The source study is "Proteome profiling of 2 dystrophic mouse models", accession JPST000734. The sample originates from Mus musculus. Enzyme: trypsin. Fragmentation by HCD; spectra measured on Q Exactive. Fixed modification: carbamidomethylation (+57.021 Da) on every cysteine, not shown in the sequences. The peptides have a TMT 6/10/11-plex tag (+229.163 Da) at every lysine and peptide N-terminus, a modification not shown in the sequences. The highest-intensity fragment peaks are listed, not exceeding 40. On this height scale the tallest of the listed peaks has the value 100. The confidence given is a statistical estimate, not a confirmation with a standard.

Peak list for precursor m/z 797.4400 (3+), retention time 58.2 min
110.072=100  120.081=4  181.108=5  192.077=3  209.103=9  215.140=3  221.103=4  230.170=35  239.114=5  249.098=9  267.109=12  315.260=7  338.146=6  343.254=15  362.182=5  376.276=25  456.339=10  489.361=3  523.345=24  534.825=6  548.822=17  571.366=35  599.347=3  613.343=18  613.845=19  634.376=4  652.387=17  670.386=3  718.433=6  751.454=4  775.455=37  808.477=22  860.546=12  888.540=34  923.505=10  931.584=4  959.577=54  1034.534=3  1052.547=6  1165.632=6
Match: LIDFGLAHEIEDGVEFK 0.99
Chemical formula: C105[13C]8H174N22[15N]2O32
Calculated monoisotopic mass: 2389.2935 Da
Error: +1.9 ppm
Protein: Death-associated protein kinase 2 (Dapk2, Q8VDF3)
Protein positions: 169-185
Measured neutral mass: 2389.298 Da
Residues the ladder does not order: none
Matched peaks: 110.072 [imm H] | 120.081 [imm F] | 181.108 [int(AH-CO)] | 209.103 [int(AH)] | 230.170 [whole tag] | 239.114 [int(HE-CO)] | 249.098 [int(HE-H2O)] | 267.109 [int(HE)] | 315.260 [a1] | 338.146 [int(AHE)] | 343.254 [b1] | 376.276 [y1] | 456.339 [b2] | 523.345 [y2] | 548.822 [b8^2] | 571.366 [b3] | 613.343 [b9^2] | 613.845 [b9^2 M+1] | 634.376 [y3-H2O] | 652.387 [y3] | 718.433 [b4] | 751.454 [y4] | 775.455 [b5] | 808.477 [y5] | 860.546 [a6] | 888.540 [b6] | 923.505 [y6] | 931.584 [a7] | 959.577 [b7] | 1034.534 [y7-H2O] | 1052.547 [y7] | 1165.632 [y8]